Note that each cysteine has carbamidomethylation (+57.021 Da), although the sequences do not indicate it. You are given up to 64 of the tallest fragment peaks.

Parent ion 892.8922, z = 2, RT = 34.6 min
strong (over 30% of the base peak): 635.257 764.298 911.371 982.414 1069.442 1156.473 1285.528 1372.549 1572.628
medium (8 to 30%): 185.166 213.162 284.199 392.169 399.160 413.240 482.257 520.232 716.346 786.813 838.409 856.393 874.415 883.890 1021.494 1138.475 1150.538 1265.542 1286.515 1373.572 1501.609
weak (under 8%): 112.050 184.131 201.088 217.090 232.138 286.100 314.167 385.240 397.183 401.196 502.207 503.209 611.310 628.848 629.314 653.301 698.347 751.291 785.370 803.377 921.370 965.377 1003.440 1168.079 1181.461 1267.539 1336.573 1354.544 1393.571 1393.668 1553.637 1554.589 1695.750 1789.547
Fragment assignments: 185.166 is a2, 201.088 is int. AE, 213.162 is b2, 232.138 is y2, 284.199 is b3, 392.169 is y3, 413.240 is b4, 482.257 is b5-H2O, 503.209 is y4-NH3, 520.232 is y4, 611.310 is b6-H2O, 629.314 is b6, 635.257 is y5, 698.347 is b7-H2O, 716.346 is b7, 751.291 is y13 2+, 764.298 is y6, 785.370 is b8-H2O, 786.813 is y14 2+, 803.377 is b8, 856.393 is b9-H2O, 874.415 is b9, 883.890 is prec-H2O 2+, 911.371 is y7, 965.377 is y8-NH3, 982.414 is y8, 1021.494 is b10, 1069.442 is y9, 1138.475 is y10-H2O, 1150.538 is b11, 1156.473 is y10, 1265.542 is b12, 1285.528 is y11, 1354.544 is y12-H2O, 1372.549 is y12, 1501.609 is y13, 1553.637 is b14, 1554.589 is y14-H2O, 1572.628 is y14
Suggested sequence: VLAESESSAFEDQCGR (0.99)
Chemical formula: C72H113N21O30S
Bond coverage: 13 of 15
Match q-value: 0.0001
Stretches of unproven order: V1-L2, G15-R16

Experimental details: Organism of origin: Arabidopsis thaliana. Digest: trypsin. MS instrument: TripleTOF 5600.